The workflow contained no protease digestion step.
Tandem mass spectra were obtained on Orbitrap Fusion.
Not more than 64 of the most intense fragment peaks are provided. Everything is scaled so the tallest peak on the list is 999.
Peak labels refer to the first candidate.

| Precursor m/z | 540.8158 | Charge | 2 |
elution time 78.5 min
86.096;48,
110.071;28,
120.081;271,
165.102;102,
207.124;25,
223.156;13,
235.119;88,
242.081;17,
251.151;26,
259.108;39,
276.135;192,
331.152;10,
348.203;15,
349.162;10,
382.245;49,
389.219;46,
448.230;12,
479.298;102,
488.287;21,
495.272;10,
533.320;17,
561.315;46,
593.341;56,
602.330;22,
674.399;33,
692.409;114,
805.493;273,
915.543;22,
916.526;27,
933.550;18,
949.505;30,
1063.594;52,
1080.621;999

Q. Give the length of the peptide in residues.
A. Peptide length = 9 residues.

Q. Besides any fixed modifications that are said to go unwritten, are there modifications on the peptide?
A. No, none.

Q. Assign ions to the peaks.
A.
382.245  y3 +HLL
479.298  y4 +P
593.341  y5 +N
692.409  y6 +V
805.493  y7 +I
933.550  y8 +Q
276.135  b2 +FQ
389.219  b3 +I
488.287  b4 +V
602.330  b5 +N
916.526  y8-NH3
259.108  b2-NH3
1080.621  precursor
207.124  internal PH-CO
223.156  internal HL-CO
235.119  internal PH
251.151  internal HL
348.203  internal PHL
349.162  internal NPH
448.230  internal VNPH
86.096  imm L/I
110.071  imm H
120.081  imm F

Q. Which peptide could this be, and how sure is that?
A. FQIVNPHLL
Match confidence: high